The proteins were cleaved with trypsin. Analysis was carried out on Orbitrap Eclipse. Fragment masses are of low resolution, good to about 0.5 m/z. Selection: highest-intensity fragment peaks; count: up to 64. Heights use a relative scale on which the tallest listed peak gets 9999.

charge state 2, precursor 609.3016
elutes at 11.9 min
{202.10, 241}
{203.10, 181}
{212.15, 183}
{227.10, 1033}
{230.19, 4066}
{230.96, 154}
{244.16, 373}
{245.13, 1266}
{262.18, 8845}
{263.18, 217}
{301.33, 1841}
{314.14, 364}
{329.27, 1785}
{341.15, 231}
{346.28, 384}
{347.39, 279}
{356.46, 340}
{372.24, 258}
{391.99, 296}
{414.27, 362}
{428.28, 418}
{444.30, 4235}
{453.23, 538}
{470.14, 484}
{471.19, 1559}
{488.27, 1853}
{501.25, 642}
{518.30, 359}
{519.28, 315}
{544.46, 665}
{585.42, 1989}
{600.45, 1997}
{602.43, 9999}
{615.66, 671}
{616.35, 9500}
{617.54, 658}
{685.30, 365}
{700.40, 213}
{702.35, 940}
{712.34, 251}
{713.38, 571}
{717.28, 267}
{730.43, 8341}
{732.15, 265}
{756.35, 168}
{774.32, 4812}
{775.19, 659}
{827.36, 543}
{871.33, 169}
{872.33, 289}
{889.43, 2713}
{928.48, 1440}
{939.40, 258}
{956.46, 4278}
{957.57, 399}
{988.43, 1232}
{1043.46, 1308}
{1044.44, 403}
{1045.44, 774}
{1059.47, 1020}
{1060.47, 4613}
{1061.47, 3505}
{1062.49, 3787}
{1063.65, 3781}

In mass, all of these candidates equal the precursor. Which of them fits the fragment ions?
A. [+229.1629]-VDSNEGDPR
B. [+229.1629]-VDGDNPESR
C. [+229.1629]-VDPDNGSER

Answer B: [+229.1629]-VDGDNPESR.

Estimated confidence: firm, 99%
Annotation: 602.43 [y5], 616.35 [b4], 262.18 [y2], 730.43 [b5], 774.32 [y7], 956.46 [b7], 444.30 [b2], 889.43 [y8], 600.45 [prec-H2O++], 488.27 [y4], 301.33 [a1], 329.27 [b1], 471.19 [y4-NH3], 928.48 [a7], 1043.46 [b8], 245.13 [y2-NH3 or y4++], 702.35 [a5], 775.19 [y7 iso1], 617.54 [b4 iso1], 501.25 [b3], 713.38 [b5-NH3], 827.36 [b6], 1044.44 [b8 iso1], 957.57 [b7 iso1], 244.16 [y2-H2O], 872.33 [y8-NH3], 717.28 [y6], 939.40 [b7-NH3], 712.34 [b5-H2O], 700.40 [y6-NH3], 871.33 [y8-H2O], 756.35 [y7-H2O]